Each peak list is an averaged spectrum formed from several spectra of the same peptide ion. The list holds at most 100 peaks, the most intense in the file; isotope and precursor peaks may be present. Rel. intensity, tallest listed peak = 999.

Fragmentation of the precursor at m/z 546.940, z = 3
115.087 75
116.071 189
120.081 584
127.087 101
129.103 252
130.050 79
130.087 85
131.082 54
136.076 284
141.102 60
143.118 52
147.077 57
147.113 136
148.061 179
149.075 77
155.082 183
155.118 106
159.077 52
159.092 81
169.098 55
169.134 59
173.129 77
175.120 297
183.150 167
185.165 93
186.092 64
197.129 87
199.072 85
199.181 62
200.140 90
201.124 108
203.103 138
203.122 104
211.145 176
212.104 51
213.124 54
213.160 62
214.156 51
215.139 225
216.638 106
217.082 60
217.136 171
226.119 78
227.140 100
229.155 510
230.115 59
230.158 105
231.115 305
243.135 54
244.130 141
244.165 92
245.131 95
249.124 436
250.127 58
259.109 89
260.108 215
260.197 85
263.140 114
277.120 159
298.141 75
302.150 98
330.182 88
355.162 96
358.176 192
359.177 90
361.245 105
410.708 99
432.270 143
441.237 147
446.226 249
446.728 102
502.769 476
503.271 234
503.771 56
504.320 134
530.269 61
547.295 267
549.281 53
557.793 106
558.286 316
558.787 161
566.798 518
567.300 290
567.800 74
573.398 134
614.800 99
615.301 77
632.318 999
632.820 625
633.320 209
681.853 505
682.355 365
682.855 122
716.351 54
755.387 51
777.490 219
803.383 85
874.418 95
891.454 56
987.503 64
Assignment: EFVMQLASWDTRR (near certain, 99%)
Modifications: none
Monoisotopic mass: 1637.7984 Da
Matched intensity: 57%
Backbone bonds with an ion: 9 of 12
Protein match: ECA polysaccharide chain length modulation protein (wzzE, P0AG00)
Position in protein: 103-115
Annotated peaks: 632.32 (y10^2+), 632.82 (y10^2+ 13C), 120.08 (immonium F), 566.80 (y9^2+), 681.85 (y11^2+), 502.77 (y8^2+), 249.12 (a2), 682.36 (y11^2+ 13C), 558.29 (y9-17^2+), 231.12 (int(VM)), 175.12 (y1), 567.30 (y9^2+ 13C), 446.23 (y7^2+), 503.27 (y8^2+ 13C), 260.11 (int(MQ)), 633.32 (y10^2+ 13C2), 358.18 (b3-18), 558.79 (y9-17^2+ 13C), 277.12 (b2), 432.27 (y3), 682.86 (y11^2+ 13C2), 557.79 (y9-18^2+), 216.64 (y3^2+), 203.12 (int(VM-28)), 446.73 (y7^2+ 13C), 410.71 (y6^2+), 874.42 (y7-17), 359.18 (int(VMQ)), 259.11 (b2-18), 199.07 (int(DT-18)), 803.38 (y6-17), 159.09 (immonium W), 567.80 (y9^2+ 13C2), 987.50 (y8-17), 530.27 (y4-17), 217.08 (int(DT)), 250.13 (a2 13C), 891.45 (y7), 503.77 (y8^2+ 13C2), 131.08 (int(AS-28)), 716.35 (y5-17), 159.08 (int(AS)), 755.39 (y12^2+)

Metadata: Sample from Escherichia coli. The technique used to fragment the peptides was HCD.